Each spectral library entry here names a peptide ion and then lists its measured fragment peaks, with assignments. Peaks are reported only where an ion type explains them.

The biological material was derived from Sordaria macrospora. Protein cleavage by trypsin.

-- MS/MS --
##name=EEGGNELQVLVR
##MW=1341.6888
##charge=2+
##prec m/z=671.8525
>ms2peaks
m/z:1084.6125 | rel_int:882 | assignment:y10+
m/z:1067.5782 | rel_int:38 | assignment:y10-NH3+
m/z:1066.6085 | rel_int:29 | assignment:y10-H2O+
m/z:1027.5984 | rel_int:146 | assignment:y9+
m/z:970.5679 | rel_int:279 | assignment:y8+
m/z:938.4219 | rel_int:33 | assignment:b9-H2O+
m/z:856.5250 | rel_int:533 | assignment:y7+
m/z:839.4966 | rel_int:29 | assignment:y7-NH3+
m/z:838.5109 | rel_int:128 | assignment:y7-H2O+
m/z:727.4824 | rel_int:999 | assignment:y6+
m/z:711.2971 | rel_int:46 | assignment:b7-H2O+
m/z:614.3987 | rel_int:976 | assignment:y5+
m/z:599.1906 | rel_int:35 | assignment:b6-NH3+
m/z:598.2109 | rel_int:406 | assignment:b6-H2O+
m/z:597.3724 | rel_int:134 | assignment:y5-NH3+
m/z:486.3400 | rel_int:568 | assignment:y4+
m/z:470.1500 | rel_int:85 | assignment:b5-NH3+
m/z:469.1671 | rel_int:192 | assignment:b5-H2O+
m/z:387.2716 | rel_int:536 | assignment:y3+
m/z:370.2443 | rel_int:25 | assignment:y3-NH3+
m/z:358.1353 | rel_int:79 | assignment:internal-EGGN
m/z:355.1248 | rel_int:76 | assignment:b4-H2O+
m/z:298.1037 | rel_int:185 | assignment:b3-H2O+
m/z:274.1871 | rel_int:300 | assignment:y2+
m/z:259.0925 | rel_int:116 | assignment:b2+
m/z:257.1607 | rel_int:30 | assignment:y2-NH3+
m/z:244.0928 | rel_int:75 | assignment:internal-NE
m/z:241.0821 | rel_int:280 | assignment:b2-H2O+
m/z:231.0976 | rel_int:292 | assignment:a2+
m/z:229.0936 | rel_int:203 | assignment:internal-GGN
m/z:175.1193 | rel_int:423 | assignment:y1+
m/z:115.0504 | rel_int:25 | assignment:internal-GG
m/z:102.0541 | rel_int:88 | assignment:a1+
Estimated confidence: 99%

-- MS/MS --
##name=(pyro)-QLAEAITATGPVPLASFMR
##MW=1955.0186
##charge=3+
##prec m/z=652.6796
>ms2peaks
m/z:1074.5654 | rel_int:144 | assignment:y10+
m/z:1017.5442 | rel_int:151 | assignment:y9+
m/z:821.4348 | rel_int:999 | assignment:y7+
m/z:724.3778 | rel_int:59 | assignment:y6+
m/z:611.2967 | rel_int:219 | assignment:y5+
m/z:609.3195 | rel_int:59 | assignment:b6+
m/z:540.2533 | rel_int:40 | assignment:y4+
m/z:496.2423 | rel_int:192 | assignment:b5+
m/z:425.2012 | rel_int:154 | assignment:b4+
m/z:411.2186 | rel_int:58 | assignment:y7++
m/z:296.1603 | rel_int:114 | assignment:b3+
m/z:272.1237 | rel_int:132 | assignment:internal-AEA
m/z:268.1637 | rel_int:31 | assignment:a3+
m/z:201.0876 | rel_int:168 | assignment:internal-AE
m/z:197.1294 | rel_int:27 | assignment:a2+
m/z:173.0922 | rel_int:32 | assignment:internal-TA
m/z:155.0808 | rel_int:40 | assignment:internal-GP
Estimated confidence: 99%

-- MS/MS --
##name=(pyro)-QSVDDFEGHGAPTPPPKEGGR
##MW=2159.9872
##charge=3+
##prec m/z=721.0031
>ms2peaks
m/z:1357.6910 | rel_int:49 | assignment:y14+
m/z:1325.5479 | rel_int:114 | assignment:b13+ 13C
m/z:1324.5339 | rel_int:99 | assignment:b13+
m/z:1307.5347 | rel_int:208 | assignment:b13-NH3+
m/z:1306.5455 | rel_int:133 | assignment:b13-H2O+
m/z:1163.6101 | rel_int:15 | assignment:y12+
m/z:1126.4432 | rel_int:435 | assignment:b11+
m/z:1108.4409 | rel_int:46 | assignment:b11-H2O+
m/z:1055.3949 | rel_int:95 | assignment:b10+
m/z:1035.5588 | rel_int:183 | assignment:y10+
m/z:998.3770 | rel_int:78 | assignment:b9+
m/z:970.3928 | rel_int:19 | assignment:a9+
m/z:938.5073 | rel_int:12 | assignment:y9+
m/z:837.4576 | rel_int:999 | assignment:y8+
m/z:740.4061 | rel_int:784 | assignment:y7+
m/z:715.3269 | rel_int:97 | assignment:parent-NH3+++
m/z:675.2578 | rel_int:12 | assignment:b6+
m/z:643.3512 | rel_int:365 | assignment:y6+
m/z:582.3124 | rel_int:12 | assignment:y12++
m/z:546.2983 | rel_int:17 | assignment:y5+
m/z:528.1920 | rel_int:146 | assignment:b5+
m/z:510.1823 | rel_int:14 | assignment:b5-H2O+
m/z:418.2031 | rel_int:20 | assignment:y4+
m/z:413.1664 | rel_int:39 | assignment:b4+
m/z:330.1287 | rel_int:13 | assignment:internal-VDD
m/z:323.1452 | rel_int:33 | assignment:internal-GHGA
m/z:322.1785 | rel_int:34 | assignment:y6++
m/z:298.1381 | rel_int:32 | assignment:b3+
m/z:289.1594 | rel_int:47 | assignment:y3+
m/z:280.1287 | rel_int:33 | assignment:b3-H2O+
m/z:270.1431 | rel_int:28 | assignment:a3+
m/z:252.1078 | rel_int:13 | assignment:internal-GHG
m/z:199.1072 | rel_int:23 | assignment:internal-PT
m/z:195.0877 | rel_int:13 | assignment:internal-GH
m/z:181.0978 | rel_int:14 | assignment:internal-PT-H2O
m/z:175.1190 | rel_int:12 | assignment:y1+
m/z:171.1126 | rel_int:45 | assignment:internal-PT-CO
Estimated confidence: 99%

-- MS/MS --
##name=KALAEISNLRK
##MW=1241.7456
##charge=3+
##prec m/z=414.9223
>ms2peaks
m/z:1114.6584 | rel_int:261 | assignment:y10+
m/z:930.5403 | rel_int:213 | assignment:y8+
m/z:859.5013 | rel_int:169 | assignment:y7+
m/z:730.4576 | rel_int:235 | assignment:y6+
m/z:626.3829 | rel_int:75 | assignment:b6+
m/z:617.3728 | rel_int:999 | assignment:y5+
m/z:609.3640 | rel_int:32 | assignment:b6-NH3+
m/z:600.3473 | rel_int:213 | assignment:y5-NH3+
m/z:599.3573 | rel_int:68 | assignment:y5-H2O+
m/z:530.3427 | rel_int:296 | assignment:y4+
m/z:522.3108 | rel_int:94 | assignment:y9++
m/z:513.3048 | rel_int:504 | assignment:b5+
m/z:496.2787 | rel_int:196 | assignment:b5-NH3+
m/z:495.2887 | rel_int:79 | assignment:b5-H2O+
m/z:485.3091 | rel_int:84 | assignment:a5+
m/z:465.7703 | rel_int:117 | assignment:y8++
m/z:421.2485 | rel_int:37 | assignment:y7-H2O++
m/z:409.2453 | rel_int:132 | assignment:parent-NH3+++
m/z:385.2092 | rel_int:68 | assignment:internal-ALAE
m/z:384.2592 | rel_int:123 | assignment:b4+
m/z:367.2335 | rel_int:66 | assignment:b4-NH3+
m/z:365.7316 | rel_int:69 | assignment:y6++
m/z:314.1707 | rel_int:94 | assignment:internal-LAE
m/z:313.2222 | rel_int:61 | assignment:b3+
m/z:309.1908 | rel_int:120 | assignment:y5++
m/z:303.2129 | rel_int:57 | assignment:y2+
m/z:296.1964 | rel_int:57 | assignment:b3-NH3+
m/z:256.1651 | rel_int:63 | assignment:internal-ALA
m/z:201.0875 | rel_int:88 | assignment:internal-AE
m/z:200.1396 | rel_int:53 | assignment:b2+
m/z:185.1281 | rel_int:232 | assignment:internal-AL
m/z:183.1125 | rel_int:75 | assignment:b2-NH3+
m/z:173.0925 | rel_int:87 | assignment:internal-AE-CO
m/z:157.1334 | rel_int:241 | assignment:internal-AL-CO
m/z:147.1130 | rel_int:94 | assignment:y1+
m/z:130.0860 | rel_int:43 | assignment:y1-NH3+
m/z:129.1024 | rel_int:443 | assignment:y1-H2O+
m/z:102.0553 | rel_int:102 | assignment:E immonium
m/z:86.0950 | rel_int:919 | assignment:L/I immonium
Estimated confidence: 99%